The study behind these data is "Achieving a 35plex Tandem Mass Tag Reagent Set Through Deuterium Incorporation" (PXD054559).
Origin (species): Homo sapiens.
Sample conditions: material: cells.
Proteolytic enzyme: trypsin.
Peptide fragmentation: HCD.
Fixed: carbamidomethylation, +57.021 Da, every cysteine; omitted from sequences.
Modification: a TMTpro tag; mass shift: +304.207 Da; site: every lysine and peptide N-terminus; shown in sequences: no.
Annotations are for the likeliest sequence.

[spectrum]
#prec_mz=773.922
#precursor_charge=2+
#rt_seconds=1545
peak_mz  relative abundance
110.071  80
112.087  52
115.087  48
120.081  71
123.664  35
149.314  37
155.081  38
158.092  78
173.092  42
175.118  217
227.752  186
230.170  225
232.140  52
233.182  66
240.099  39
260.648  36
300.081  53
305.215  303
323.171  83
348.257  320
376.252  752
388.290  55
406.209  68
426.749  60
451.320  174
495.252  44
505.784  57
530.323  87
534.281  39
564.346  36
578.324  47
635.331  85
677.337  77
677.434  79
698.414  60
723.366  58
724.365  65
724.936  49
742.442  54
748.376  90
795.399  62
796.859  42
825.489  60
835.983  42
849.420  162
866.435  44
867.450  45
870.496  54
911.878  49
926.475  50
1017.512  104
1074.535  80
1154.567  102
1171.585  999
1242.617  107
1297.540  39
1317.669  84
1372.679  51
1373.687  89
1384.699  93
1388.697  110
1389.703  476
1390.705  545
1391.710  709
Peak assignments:
- 175.12: y1
- 677.34: y7
- 748.38: y8
- 849.42: y9
- 1017.51: y11
- 1074.54: y12
- 1171.59: y13
- 376.25: b1
- 530.32: b3
- 698.41: b5
- 870.50: b7
- 158.09: y1-NH3
- 1154.57: y13-NH3
- 348.26: a1
- 323.17: int(PGPA)
- 495.25: int(PGPATA)
- 112.09: immonium R-NH3
- 305.22: intact tag
Assignment: APGPATASAAAAMR
Estimated confidence: 0.99
Molecular formula: C59[13C]7H112N18[15N]2O20S; Theoretical neutral mass: 1545.8258 Da; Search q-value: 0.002; Taxon: Homo sapiens; Neutral mass: 1545.829 Da; Residues whose order the peaks leave open: P4-A5, S8-M13